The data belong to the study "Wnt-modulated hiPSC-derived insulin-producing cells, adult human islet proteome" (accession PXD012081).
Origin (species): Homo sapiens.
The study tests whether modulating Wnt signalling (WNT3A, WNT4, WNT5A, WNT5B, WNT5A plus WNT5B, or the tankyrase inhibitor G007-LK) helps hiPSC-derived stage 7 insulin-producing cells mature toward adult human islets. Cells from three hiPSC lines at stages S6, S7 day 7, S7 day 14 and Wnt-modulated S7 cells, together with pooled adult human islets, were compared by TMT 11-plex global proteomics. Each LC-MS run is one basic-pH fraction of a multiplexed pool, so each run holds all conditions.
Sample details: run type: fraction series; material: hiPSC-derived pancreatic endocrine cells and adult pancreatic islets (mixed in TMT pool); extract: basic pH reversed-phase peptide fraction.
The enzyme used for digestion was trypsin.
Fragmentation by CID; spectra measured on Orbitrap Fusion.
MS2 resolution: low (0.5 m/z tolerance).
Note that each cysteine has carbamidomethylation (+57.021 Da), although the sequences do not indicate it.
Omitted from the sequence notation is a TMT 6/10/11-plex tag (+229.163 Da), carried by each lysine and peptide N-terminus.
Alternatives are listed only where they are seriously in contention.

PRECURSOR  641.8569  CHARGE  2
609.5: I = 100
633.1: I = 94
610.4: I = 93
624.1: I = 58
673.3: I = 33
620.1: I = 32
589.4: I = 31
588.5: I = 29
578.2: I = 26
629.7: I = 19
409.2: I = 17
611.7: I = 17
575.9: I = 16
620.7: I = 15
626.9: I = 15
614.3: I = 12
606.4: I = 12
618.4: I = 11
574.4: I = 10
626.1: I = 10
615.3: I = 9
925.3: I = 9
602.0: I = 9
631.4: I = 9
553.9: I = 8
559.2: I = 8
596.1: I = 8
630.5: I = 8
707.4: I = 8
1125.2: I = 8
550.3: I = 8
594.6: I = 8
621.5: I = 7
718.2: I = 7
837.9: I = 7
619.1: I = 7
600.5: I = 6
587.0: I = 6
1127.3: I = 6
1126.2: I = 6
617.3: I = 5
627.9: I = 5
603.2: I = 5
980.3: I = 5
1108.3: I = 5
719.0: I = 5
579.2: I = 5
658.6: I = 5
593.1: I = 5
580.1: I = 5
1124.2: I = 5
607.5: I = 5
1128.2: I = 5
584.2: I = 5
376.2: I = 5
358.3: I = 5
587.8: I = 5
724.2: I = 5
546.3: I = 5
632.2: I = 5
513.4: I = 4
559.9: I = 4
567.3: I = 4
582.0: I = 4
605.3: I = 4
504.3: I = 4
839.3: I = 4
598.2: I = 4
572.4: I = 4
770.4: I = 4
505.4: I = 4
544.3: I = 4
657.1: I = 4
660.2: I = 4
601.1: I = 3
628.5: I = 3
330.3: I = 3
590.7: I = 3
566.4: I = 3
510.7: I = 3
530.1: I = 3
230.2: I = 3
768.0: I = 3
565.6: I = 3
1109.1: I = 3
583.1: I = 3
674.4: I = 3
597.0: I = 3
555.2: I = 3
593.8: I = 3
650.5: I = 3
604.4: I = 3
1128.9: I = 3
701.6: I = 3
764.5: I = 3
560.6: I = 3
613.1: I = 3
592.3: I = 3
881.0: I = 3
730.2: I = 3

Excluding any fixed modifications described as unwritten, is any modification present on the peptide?
None to report.

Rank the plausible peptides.
QSNNPPLQR - 0.98

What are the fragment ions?
- a1, 330.3
- b1, 358.3
- y4, 513.4
- b3, 559.2
- y5, 610.4
- p-H2O++, 633.1
- b4, 673.3
- b4 M+1, 674.4
- y6-NH3, 707.4
- b5, 770.4
- y8, 925.3